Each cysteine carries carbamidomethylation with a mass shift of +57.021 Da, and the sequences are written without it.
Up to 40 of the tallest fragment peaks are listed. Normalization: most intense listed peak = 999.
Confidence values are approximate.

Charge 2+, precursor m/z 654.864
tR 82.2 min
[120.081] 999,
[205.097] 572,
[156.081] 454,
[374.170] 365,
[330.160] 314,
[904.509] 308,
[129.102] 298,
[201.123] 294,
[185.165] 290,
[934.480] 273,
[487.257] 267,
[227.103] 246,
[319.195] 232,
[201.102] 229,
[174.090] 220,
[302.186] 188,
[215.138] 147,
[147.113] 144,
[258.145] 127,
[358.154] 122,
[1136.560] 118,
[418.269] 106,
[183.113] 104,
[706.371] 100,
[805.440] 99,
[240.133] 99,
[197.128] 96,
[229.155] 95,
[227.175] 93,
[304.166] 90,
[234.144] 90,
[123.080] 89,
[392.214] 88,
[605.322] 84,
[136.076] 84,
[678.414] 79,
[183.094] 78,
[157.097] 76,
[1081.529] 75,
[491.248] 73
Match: FGVTPEFLVTAK 99%
Modifications: none | Calculated monoisotopic mass: 1307.7125 Da | Bond coverage: 7 of 11 | Taxon: Phaeodactylum tricornutum | Precursor neutral mass: 1307.713 Da | Stretches of unproven order: F1-G2, P5-E6, F7-L8, T10-A11
Peak labels:
147.113 → y1 +K
319.195 → y3 +TA
418.269 → y4 +V
678.414 → y6 +FL
904.509 → y8 +PE
205.097 → b2 +FG
304.166 → b3 +V
129.102 → y1-H2O
201.123 → y2-NH3
240.133 → int(GVT-H2O)
258.145 → int(GVT)
374.170 → int(PEF)
487.257 → int(PEFL)
120.081 → F immonium

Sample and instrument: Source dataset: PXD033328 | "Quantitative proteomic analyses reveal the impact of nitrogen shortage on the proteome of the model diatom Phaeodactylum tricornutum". Derived from Phaeodactylum tricornutum. 20 µg protein stacked in NuPAGE gel, in-gel trypsin digestion, tip-based strong cation exchange into 4 fractions, C18 desalting; nanoLC (Reprosil C18, 140 min gradient) on Q Exactive HF, data-dependent MS/MS. Digestion protease: trypsin. Run on Q Exactive HF, fragmented with HCD.